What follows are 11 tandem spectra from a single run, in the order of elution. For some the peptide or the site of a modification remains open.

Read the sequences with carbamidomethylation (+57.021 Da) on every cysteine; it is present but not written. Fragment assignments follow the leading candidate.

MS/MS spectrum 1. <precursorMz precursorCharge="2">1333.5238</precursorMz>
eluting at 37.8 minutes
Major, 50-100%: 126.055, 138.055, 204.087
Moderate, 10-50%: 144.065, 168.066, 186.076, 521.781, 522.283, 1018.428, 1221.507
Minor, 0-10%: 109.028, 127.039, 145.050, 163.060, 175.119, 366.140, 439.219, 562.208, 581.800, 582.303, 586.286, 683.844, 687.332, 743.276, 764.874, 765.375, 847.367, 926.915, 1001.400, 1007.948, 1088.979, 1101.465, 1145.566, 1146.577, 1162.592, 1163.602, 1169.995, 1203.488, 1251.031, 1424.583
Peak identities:
ion	m/z
y3	439.219
y4	586.286
y5	687.332
y6	847.367
b6	743.276
b5-H2O	562.208
ox HexNAc fragment	138.055
ox HexNAc fragment	144.065
ox HexNAc-2H2O	168.066
ox HexNAc-H2O	186.076
ox HexNAc	204.087
ox HexHexNAc	366.140
Y0	1018.428
Y1	1221.507
Y2	1424.583
What it could be:
  GNCTFYEK with an N-glycan of about 1648 Da, composition not settled - 90%
Precursor neutral mass: 2665.033 Da

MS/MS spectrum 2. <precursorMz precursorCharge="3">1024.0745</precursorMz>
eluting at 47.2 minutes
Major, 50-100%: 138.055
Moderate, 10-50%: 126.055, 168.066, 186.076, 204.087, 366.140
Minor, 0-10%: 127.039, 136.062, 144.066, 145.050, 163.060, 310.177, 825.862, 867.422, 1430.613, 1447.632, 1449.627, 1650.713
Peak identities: no assignments
What it could be: none found
Precursor neutral mass: 3069.202 Da

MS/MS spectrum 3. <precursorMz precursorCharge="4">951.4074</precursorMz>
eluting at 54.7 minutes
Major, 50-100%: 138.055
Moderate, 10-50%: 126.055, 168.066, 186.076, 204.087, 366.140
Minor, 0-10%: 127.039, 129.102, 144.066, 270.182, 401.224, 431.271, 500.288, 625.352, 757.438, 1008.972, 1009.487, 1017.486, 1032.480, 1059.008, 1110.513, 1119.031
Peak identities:
ion	m/z
y4	431.271
y6	625.352
y9	1032.480
b3	270.182
b4	401.224
b5	500.288
a2	129.102
ox HexNAc fragment	138.055
ox HexNAc fragment	144.066
ox HexNAc-2H2O	168.066
ox HexNAc-H2O	186.076
ox HexNAc	204.087
ox HexHexNAc	366.140
Y0++	1017.486
Y1++	1119.031
What it could be:
  GVLMVGNETTYEDGHGARK carrying about 1769 Da of N-glycan of unsettled composition - 90%
Precursor neutral mass: 3801.600 Da

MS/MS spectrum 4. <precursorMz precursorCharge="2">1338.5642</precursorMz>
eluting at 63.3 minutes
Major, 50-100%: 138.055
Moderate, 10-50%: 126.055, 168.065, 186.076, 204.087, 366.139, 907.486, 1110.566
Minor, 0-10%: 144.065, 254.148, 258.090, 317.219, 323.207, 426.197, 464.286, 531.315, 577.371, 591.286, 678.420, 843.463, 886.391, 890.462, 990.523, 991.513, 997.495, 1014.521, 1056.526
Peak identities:
ion	m/z
y3	317.219
y4	464.286
y5	577.371
y6	678.420
b5	591.286
b4-H2O	426.197
ox HexNAc fragment	138.055
ox HexNAc fragment	144.065
ox HexNAc-2H2O	168.065
ox HexNAc-H2O	186.076
ox HexNAc	204.087
ox HexHexNAc	366.139
Y0	907.486
Y1	1110.566
What it could be:
  NDTLFGIK with an N-glycan of about 1769 Da, composition not settled - 90%
Precursor neutral mass: 2675.114 Da

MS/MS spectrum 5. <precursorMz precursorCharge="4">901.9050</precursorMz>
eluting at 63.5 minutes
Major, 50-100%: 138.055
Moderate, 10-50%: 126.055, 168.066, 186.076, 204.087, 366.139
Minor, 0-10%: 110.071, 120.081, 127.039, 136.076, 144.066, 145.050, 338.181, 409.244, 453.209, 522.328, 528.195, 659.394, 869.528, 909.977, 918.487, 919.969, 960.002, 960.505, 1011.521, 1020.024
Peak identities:
ion	m/z
y3	409.244
y4	522.328
y5	659.394
y7	869.528
b3	338.181
b4	453.209
ox HexNAc fragment	138.055
ox HexNAc fragment	144.066
ox HexNAc-2H2O	168.066
ox HexNAc-H2O	186.076
ox HexNAc	204.087
ox HexHexNAc	366.139
ox Hex2HexNAc	528.195
Y0++	918.487
Y1++	1020.024
immonium H	110.071
immonium Y	136.076
What it could be:
  LSHDGNETLPLHLYVK carrying about 1769 Da of N-glycan of unsettled composition - 90%
Precursor neutral mass: 3603.591 Da

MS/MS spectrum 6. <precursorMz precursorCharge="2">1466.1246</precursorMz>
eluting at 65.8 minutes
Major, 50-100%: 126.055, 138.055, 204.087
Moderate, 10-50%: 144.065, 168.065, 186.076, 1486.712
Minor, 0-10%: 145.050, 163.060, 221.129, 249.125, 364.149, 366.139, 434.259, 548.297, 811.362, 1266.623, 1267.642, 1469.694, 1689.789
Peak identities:
ion	m/z
y4	434.259
y5	548.297
b2	249.125
b3	364.149
b7	811.362
a2	221.129
ox HexNAc fragment	138.055
ox HexNAc fragment	144.065
ox HexNAc-2H2O	168.065
ox HexNAc-H2O	186.076
ox HexNAc	204.087
ox HexHexNAc	366.139
Y0	1486.712
Y1	1689.789
What it could be:
  TFDVSNFQNSSIK with an N-glycan of about 1445 Da, composition not settled - 90%
Precursor neutral mass: 2930.235 Da

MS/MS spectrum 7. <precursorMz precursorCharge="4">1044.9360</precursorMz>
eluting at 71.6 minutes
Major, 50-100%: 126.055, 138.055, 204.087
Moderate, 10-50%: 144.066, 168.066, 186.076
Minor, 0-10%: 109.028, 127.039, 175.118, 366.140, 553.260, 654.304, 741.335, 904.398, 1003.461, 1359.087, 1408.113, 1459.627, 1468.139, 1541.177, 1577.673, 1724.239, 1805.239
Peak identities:
ion	m/z
y1	175.118
y4	553.260
y5	654.304
y6	741.335
y7	904.398
y8	1003.461
ox HexNAc fragment	138.055
ox HexNAc fragment	144.066
ox HexNAc-2H2O	168.066
ox HexNAc-H2O	186.076
ox HexNAc	204.087
ox HexHexNAc	366.140
Y1++	1468.139
Y1+Fuc++	1541.177
What it could be:
  RVNSSHLSCDENGSWVYSTFCAR + an N-glycan of composition HexNAc4Hex3Fuc1 (+1444.534 Da) (site open) - 90%
Precursor neutral mass: 4175.715 Da

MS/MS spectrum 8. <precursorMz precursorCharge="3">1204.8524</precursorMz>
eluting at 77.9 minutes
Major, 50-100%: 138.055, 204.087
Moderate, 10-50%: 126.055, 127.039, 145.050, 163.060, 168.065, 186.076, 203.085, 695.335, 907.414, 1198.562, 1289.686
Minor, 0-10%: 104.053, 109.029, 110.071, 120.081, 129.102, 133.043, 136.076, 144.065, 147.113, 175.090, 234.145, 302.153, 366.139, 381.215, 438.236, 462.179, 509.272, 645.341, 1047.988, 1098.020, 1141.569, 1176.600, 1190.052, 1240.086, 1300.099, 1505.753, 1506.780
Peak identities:
ion	m/z
y1	147.113
y2	234.145
y3	381.215
y4	438.236
y5	509.272
y7	695.335
y9	907.414
y11	1176.600
y12	1289.686
y12++	645.341
y14	1505.753
y19++	1047.988
b2	203.085
b3	302.153
b4	462.179
y1-H2O	129.102
a2	175.090
ox HexNAc fragment	138.055
ox HexNAc fragment	144.065
ox HexNAc-2H2O	168.065
ox HexNAc-H2O	186.076
ox HexNAc	204.087
ox HexHexNAc	366.139
Y0++	1198.562
Y1++	1300.099
immonium M	104.053
immonium F	120.081
immonium C(cam)	133.043
What it could be:
  MAVCTDN(+1216.42)VTDLRIPDGEAGFSK - 90%
Share of listed intensity explained: 79% | Species: Mus musculus | Precursor neutral mass: 3611.535 Da

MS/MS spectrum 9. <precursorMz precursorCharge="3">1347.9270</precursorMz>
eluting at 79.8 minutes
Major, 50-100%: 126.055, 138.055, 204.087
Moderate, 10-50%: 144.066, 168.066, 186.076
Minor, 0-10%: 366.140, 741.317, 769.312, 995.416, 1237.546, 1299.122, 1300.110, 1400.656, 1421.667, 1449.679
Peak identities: no assignments
What it could be: unidentified
Precursor neutral mass: 4040.759 Da

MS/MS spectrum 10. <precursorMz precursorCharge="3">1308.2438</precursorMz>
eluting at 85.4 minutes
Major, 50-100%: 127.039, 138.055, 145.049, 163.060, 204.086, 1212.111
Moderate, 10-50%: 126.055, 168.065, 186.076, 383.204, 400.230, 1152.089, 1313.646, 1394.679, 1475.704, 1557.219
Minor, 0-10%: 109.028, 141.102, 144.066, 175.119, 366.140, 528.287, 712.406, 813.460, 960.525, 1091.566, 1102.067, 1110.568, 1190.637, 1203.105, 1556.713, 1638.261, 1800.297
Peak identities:
ion	m/z
y1	175.119
y3	400.230
y4	528.287
y6	712.406
y7	813.460
y8	960.525
y9	1091.566
y10	1190.637
y3-NH3	383.204
a2	141.102
ox HexNAc fragment	138.055
ox HexNAc fragment	144.066
ox HexNAc-2H2O	168.065
ox HexNAc-H2O	186.076
ox HexNAc	204.086
ox HexHexNAc	366.140
Y0++	1110.568
Y1++	1212.111
Y2++	1313.646
Y3++	1394.679
Y4++	1475.704
What it could be:
  APPRN(+1702.58)YSMIVMFTALQPQR - 90%
Share of listed intensity explained: 64% | Species: Mus musculus | Precursor neutral mass: 3921.710 Da

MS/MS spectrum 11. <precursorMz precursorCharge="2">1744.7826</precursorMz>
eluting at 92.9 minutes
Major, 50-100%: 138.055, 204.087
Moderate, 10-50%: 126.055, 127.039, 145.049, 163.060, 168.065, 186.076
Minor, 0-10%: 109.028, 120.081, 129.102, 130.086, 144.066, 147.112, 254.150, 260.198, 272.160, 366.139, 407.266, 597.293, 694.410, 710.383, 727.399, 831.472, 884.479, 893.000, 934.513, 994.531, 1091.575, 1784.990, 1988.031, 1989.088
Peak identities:
ion	m/z
y1	147.112
y2	260.198
y3	407.266
y6	694.410
y7	831.472
b3	272.160
b7	727.399
b10	1091.575
y1-H2O	129.102
y1-NH3	130.086
b3-H2O	254.150
b6-NH3	597.293
b7-NH3	710.383
ox HexNAc fragment	138.055
ox HexNAc fragment	144.066
ox HexNAc-2H2O	168.065
ox HexNAc-H2O	186.076
ox HexNAc	204.087
ox HexHexNAc	366.139
Y0++	893.000
Y1++	994.531
Y0	1784.990
immonium F	120.081
What it could be:
  LSALDNLLN(+1702.58)HSSIFLK isolated at M+1 - 90%
Share of listed intensity explained: 76% | Species: Mus musculus | Precursor neutral mass: 3487.551 Da (M+1 peak)

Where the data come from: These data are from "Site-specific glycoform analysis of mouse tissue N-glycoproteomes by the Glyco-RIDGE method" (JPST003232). The sample analysed here came from Mus musculus. The study maps site-specific N-glycoforms across six mouse tissues (kidney, liver, pancreas, spleen, stomach, testis) to compare glycan heterogeneity between tissues. It uses an MS1-based glycopeptide detection method (Glyco-RIDGE). Glycopeptides were desialylated and some were fractionated on reversed-phase (ODS) before LC-MS. Sample details: material: testis. For digestion, trypsin was used. Instrument = LTQ Orbitrap Velos.